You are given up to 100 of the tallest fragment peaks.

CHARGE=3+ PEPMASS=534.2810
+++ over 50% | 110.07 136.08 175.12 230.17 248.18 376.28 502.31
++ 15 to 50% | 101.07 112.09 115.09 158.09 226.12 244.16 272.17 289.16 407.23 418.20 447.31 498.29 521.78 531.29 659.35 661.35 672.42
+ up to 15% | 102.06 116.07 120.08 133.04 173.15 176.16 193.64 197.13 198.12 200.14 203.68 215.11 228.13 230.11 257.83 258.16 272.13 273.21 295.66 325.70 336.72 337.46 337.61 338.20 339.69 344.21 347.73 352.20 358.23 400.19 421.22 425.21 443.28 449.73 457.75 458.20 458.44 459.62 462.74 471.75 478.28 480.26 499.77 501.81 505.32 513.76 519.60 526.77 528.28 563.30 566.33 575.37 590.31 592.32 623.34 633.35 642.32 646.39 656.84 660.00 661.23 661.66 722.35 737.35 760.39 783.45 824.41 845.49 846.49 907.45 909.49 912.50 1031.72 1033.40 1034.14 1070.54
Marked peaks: 101.07 Imm-Q | 102.06 Imm-E | 112.09 Imm-R-NH3 | 136.08 Imm-Y | 158.09 y1-NH3 | 175.12 y1 | 193.64 b1++ | 215.11 y2-NH3 | 230.17 tag ion | 258.16 b2++ | 272.13 y3-NH3 | 289.16 y3 | 339.69 b3++ | 400.19 y4-H2O | 418.20 y4 | 421.22 b4++ | 462.74 b5-H2O++ | 471.75 b5++ | 498.29 b2-NH3 | 526.77 b6-H2O++ | 528.28 precursor-H2O+++ | 531.29 y5 | 592.32 b7++ | 642.32 y6-NH3 | 656.84 b8++ | 659.35 y6 | 661.35 b3-NH3 | 760.39 y7 | 824.41 b4-NH3 | 1070.54 b6
First choice: [TMT6plex]-REYYTQLEGGR [99%]
Modified residues: a TMT 6/10/11-plex tag on the N-terminus
Monoisotopic mass: 1599.8208 Da
Explained intensity: 41%
Taxon: Mus musculus
Stretches of unproven order: none

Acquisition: Biological source: Mus musculus. Conditions of this sample: material: primary lung fibroblasts; tmt channels: control, hypoosmotic, hyperosmotic, low temperature, high temperature (duplicates) mixed in one run. Enzyme: trypsin. Fragmentation was carried out by HCD, with Q Exactive as the instrument.